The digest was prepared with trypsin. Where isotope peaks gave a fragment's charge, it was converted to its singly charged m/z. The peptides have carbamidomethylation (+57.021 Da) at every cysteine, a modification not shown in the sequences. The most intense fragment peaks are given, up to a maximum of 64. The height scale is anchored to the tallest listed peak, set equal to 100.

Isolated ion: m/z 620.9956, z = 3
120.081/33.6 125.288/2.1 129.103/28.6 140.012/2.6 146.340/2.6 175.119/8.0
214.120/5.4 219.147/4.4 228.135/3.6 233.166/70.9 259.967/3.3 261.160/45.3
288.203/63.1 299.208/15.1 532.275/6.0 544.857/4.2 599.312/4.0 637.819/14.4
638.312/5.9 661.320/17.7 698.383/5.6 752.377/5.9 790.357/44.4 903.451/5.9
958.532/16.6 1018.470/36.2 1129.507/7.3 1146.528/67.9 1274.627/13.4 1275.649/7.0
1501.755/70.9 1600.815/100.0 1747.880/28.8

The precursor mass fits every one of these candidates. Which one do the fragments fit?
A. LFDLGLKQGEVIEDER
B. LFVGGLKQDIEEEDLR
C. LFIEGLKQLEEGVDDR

B fits best. Matched b and y ions stand at 5 for A, 15 for B and 4 for C.

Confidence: secure
Peak labels: 175.119 -> y1+, 288.203 -> y2+, 532.275 -> y4+, 661.320 -> y5+, 790.357 -> y6+, 903.451 -> y7+, 1018.470 -> y8+, 1146.528 -> y9+, 1274.627 -> y10+, 637.819 -> y10++, 1501.755 -> y13+, 1600.815 -> y14+, 1747.880 -> y15+, 261.160 -> b2+, 958.532 -> b9+, 1129.507 -> y9-NH3+, 233.166 -> a2+, 214.120 -> int(VGG), 228.135 -> int(GGL), 299.208 -> int(GLK), 120.081 -> F immonium